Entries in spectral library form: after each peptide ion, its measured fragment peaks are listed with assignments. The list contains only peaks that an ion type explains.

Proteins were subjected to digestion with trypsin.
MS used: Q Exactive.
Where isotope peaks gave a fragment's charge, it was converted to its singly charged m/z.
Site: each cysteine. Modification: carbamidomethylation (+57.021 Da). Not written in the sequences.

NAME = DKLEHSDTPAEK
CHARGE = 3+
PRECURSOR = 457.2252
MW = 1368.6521
peak(926.4133, 28) [b8]
peak(884.4069, 140) [y8]
peak(866.3954, 69) [y8-H2O]
peak(747.3440, 102) [y7]
peak(545.2902, 68) [y5]
peak(528.2667, 16) [y5-NH3]
peak(498.2240, 19) [y9-H2O^2+]
peak(444.2436, 168) [y4]
peak(413.1910, 49) [b7^2+]
peak(380.1924, 53) [internal LEH]
peak(347.1909, 40) [y3]
peak(339.2020, 29) [b3-H2O]
peak(314.1310, 206) [internal DTP]
peak(312.1597, 26) [b5^2+]
peak(298.1369, 49) [internal PAE]
peak(276.1549, 49) [y2]
peak(264.6368, 71) [y5-NH3^2+]
peak(258.1439, 67) [y2-H2O]
peak(244.1274, 37) [b2]
peak(227.1006, 27) [b2-NH3]
peak(226.1176, 131) [b2-H2O]
peak(216.1337, 23) [a2]
peak(147.1121, 436) [y1]
peak(130.0857, 357) [y1-NH3]
peak(129.1017, 999) [y1-H2O]
peak(110.0711, 389) [H immonium]
peak(102.0549, 105) [E immonium]
peak(101.1074, 34) [K immonium]
Confidence in the match: 0.99

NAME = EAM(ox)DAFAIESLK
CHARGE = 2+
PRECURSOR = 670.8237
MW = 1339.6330
peak(993.5259, 273) [y9]
peak(878.4942, 253) [y8]
peak(807.4576, 837) [y7]
peak(660.3898, 585) [y6]
peak(589.3536, 359) [y5]
peak(516.1735, 248) [b5-H2O]
peak(476.2698, 411) [y4]
peak(458.2575, 124) [y4-H2O]
peak(445.1371, 999) [b4-H2O]
peak(405.1767, 56) [internal DAFA]
peak(348.1200, 43) [b3]
peak(347.2281, 466) [y3]
peak(334.1400, 36) [internal DAF]
peak(334.1055, 176) [internal AM(ox)D]
peak(332.1955, 27) [internal FAI]
peak(330.1107, 890) [b3-H2O]
peak(284.1229, 43) [b3-CH4SO]
peak(263.0691, 373) [internal M(ox)D]
peak(260.1962, 138) [y2]
peak(219.1121, 136) [internal AF]
peak(219.0800, 65) [internal AM(ox)]
peak(217.0817, 37) [internal ES]
peak(201.1225, 106) [internal SL]
peak(201.0862, 70) [b2]
peak(199.0701, 77) [internal ES-H2O]
peak(185.1283, 98) [internal AI]
peak(183.0752, 116) [b2-H2O]
peak(173.1281, 68) [internal SL-CO]
peak(173.0919, 189) [a2]
peak(157.1330, 50) [internal AI-CO]
peak(147.1122, 349) [y1]
peak(130.0857, 165) [y1-NH3]
peak(129.1018, 208) [y1-H2O]
peak(120.0806, 151) [F immonium]
peak(102.0550, 22) [a1]
Confidence in the match: 0.99

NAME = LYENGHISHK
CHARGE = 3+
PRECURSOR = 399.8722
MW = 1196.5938
peak(792.4073, 60) [y7]
peak(714.3268, 17) [b6]
peak(686.3239, 32) [a6]
peak(678.3611, 34) [y6]
peak(542.7589, 38) [y9^2+]
peak(534.2509, 11) [y9-NH3^2+]
peak(484.2870, 64) [y4]
peak(466.2782, 22) [y4-H2O]
peak(452.7244, 49) [y8-H2O^2+ isotope]
peak(452.2246, 44) [y8-H2O^2+]
peak(371.2025, 75) [y3]
peak(353.1928, 55) [y3-H2O]
peak(338.1802, 29) [internal HIS]
peak(330.6827, 20) [y6-H2O^2+]
peak(311.1766, 31) [y5^2+]
peak(309.1300, 31) [internal NGH]
peak(308.1724, 24) [internal GHI]
peak(293.1124, 56) [internal YE]
peak(284.1716, 38) [y2]
peak(266.1612, 46) [y2-H2O]
peak(265.1176, 180) [internal YE-CO]
peak(249.1585, 155) [a2]
peak(225.0979, 134) [internal SH]
peak(201.1235, 11) [internal IS]
peak(197.1044, 11) [internal SH-CO]
peak(195.0876, 41) [internal GH]
peak(173.1287, 18) [internal IS-CO]
peak(167.0928, 24) [internal GH-CO]
peak(147.1124, 158) [y1]
peak(136.0755, 999) [Y immonium]
peak(130.0860, 191) [y1-NH3]
peak(129.1019, 307) [y1-H2O]
peak(110.0713, 432) [H immonium]
peak(102.0552, 87) [E immonium]
peak(101.1074, 20) [K immonium]
Confidence in the match: 0.99